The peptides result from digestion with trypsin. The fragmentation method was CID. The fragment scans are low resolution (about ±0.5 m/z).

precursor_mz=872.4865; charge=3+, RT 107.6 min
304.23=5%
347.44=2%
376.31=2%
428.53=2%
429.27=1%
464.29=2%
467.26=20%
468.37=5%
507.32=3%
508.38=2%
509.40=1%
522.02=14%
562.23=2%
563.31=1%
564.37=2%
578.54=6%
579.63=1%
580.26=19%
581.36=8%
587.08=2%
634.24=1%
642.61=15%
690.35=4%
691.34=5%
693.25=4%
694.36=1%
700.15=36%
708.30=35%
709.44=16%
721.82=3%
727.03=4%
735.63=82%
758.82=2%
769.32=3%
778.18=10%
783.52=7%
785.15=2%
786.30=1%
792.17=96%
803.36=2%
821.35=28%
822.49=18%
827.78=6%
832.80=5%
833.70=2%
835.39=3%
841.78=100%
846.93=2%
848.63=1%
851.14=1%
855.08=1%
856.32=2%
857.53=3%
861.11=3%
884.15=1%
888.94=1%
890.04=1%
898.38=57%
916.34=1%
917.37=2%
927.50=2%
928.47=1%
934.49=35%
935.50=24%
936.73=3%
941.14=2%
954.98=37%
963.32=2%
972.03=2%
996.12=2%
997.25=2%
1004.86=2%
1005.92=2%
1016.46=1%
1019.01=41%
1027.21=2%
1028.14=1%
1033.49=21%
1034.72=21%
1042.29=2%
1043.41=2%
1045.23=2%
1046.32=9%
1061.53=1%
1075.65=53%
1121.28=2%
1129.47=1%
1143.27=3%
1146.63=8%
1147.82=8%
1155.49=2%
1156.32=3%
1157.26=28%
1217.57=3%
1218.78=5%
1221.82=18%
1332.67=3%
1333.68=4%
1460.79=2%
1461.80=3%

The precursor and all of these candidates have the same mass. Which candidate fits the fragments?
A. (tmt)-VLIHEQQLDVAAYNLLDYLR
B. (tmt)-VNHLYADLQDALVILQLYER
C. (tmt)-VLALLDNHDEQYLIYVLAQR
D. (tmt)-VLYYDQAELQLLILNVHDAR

Answer: B
The matched b and y ions number 5 for A, 30 for B, 5 for C and 2 for D.

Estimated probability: 0.99
Ion assignments: 304.23 is y2, 464.29 is b6(2+), 467.26 is y3, 468.37 is y3 isotope, 522.02 is b7(2+), 580.26 is y4 or b3, 642.61 is b9(2+), 690.35 is y5-H2O, 693.25 is b4, 694.36 is b4 isotope, 700.15 is b10(2+), 708.30 is y5, 709.44 is y5 isotope, 721.82 is y12-H2O(2+), 735.63 is b11(2+), 792.17 is b12(2+), 821.35 is y6, 822.49 is y6 isotope, 841.78 is b13(2+), 856.32 is b5, 898.38 is b14(2+), 927.50 is b6, 928.47 is b6 isotope, 934.49 is y7, 935.50 is y7 isotope, 954.98 is b15(2+), 1019.01 is y17(2+) or b16(2+), 1033.49 is y8, 1146.63 is y9, 1155.49 is b8, 1217.57 is y10, 1332.67 is y11, 1460.79 is y12